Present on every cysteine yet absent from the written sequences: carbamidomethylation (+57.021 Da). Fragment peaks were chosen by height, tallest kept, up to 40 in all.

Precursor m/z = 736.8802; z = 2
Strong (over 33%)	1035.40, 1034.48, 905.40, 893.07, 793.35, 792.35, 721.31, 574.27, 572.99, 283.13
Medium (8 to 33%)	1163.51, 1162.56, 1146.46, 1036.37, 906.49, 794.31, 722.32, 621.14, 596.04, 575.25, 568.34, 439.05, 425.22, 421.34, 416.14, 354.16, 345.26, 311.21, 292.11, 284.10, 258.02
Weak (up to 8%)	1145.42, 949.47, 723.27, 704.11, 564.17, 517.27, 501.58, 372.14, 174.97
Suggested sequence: FYQELAFGTAGLR [99%]
Modifications: none
Precursor mass error: -0.1 ppm
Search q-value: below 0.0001
From protein: Phosphoglucomutase (HMPREF0389_00891, D6GQB6)
Protein positions: 38-50
Residues whose order the peaks leave open: F1-Y2, G11-L12
Assignments: y8+ = 792.35 | y7+ = 721.31 | y6+ = 574.27 | y8+ isotope = 793.35 | y10+ = 1034.48 | a2+ = 283.13 | y9+ = 905.40 | y7+ isotope = 722.32 | y9+ isotope = 906.49 | y11+ = 1162.56 | b4+ = 568.34 | b3+ = 439.05 | b2+ = 311.21 | y6+ isotope = 575.25 | y4+ = 416.14 | y3+ = 345.26 | y11-NH3+ = 1145.42 | y1+ = 174.97 | y5+ = 517.27

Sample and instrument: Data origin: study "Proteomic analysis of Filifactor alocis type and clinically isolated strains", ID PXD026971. Biological source: Filifactor alocis. The sample: material: cells; medium: fastidious anaerobe agar; time: 3 days; extract: tryptic digest (PreOmics iST). Enzyme used for proteolysis: trypsin. Mass spectrometer Orbitrap Fusion, fragmentation HCD. MS2 resolution: low (0.5 m/z tolerance).